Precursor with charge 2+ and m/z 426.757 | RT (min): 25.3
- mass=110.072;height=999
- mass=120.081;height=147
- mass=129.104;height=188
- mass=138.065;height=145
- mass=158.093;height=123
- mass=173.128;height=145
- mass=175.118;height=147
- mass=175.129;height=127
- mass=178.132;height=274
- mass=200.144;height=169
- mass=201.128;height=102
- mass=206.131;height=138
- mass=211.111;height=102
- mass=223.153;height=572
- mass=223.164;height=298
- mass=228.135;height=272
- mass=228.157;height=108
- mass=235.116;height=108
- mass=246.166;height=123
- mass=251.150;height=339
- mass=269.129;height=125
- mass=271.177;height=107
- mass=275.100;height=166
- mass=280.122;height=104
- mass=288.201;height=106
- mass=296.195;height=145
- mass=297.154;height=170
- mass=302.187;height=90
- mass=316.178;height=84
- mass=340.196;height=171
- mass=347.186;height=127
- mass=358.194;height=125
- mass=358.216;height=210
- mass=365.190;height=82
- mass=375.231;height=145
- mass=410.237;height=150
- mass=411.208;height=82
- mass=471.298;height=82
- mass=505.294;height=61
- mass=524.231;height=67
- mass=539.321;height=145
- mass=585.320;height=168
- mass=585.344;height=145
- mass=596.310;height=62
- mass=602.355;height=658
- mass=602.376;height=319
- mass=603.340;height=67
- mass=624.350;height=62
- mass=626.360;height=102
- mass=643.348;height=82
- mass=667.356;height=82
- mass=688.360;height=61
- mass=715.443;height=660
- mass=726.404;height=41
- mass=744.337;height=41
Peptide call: HINISIR
Estimated confidence: very high
PTMs: none; Molecular formula: C37H65N13O10; Theoretical neutral mass: 851.4977 Da; Bond coverage: 6 of 6; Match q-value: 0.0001; Species: Mus musculus; Residues the ladder does not order: none
Ions assigned: [(175.118, "y1"), (288.201, "y2"), (375.231, "y3"), (602.355, "y5"), (715.443, "y6"), (251.150, "b2"), (365.190, "b3"), (158.093, "y1-NH3"), (271.177, "y2-NH3"), (471.298, "y4-NH3"), (347.186, "b3-H2O"), (223.153, "a2"), (110.072, "immonium H")]

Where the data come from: Organism of origin: Mus musculus. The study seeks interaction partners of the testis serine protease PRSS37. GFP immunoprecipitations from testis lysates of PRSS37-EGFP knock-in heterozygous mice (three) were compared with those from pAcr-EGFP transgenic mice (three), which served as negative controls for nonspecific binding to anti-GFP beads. Sample details: material: testis; genotype: PRSS37-EGFP knock-in heterozygous; extract: anti-GFP immunoprecipitation. Proteolytic enzyme: trypsin. What were the spectra measured on? TripleTOF 5600.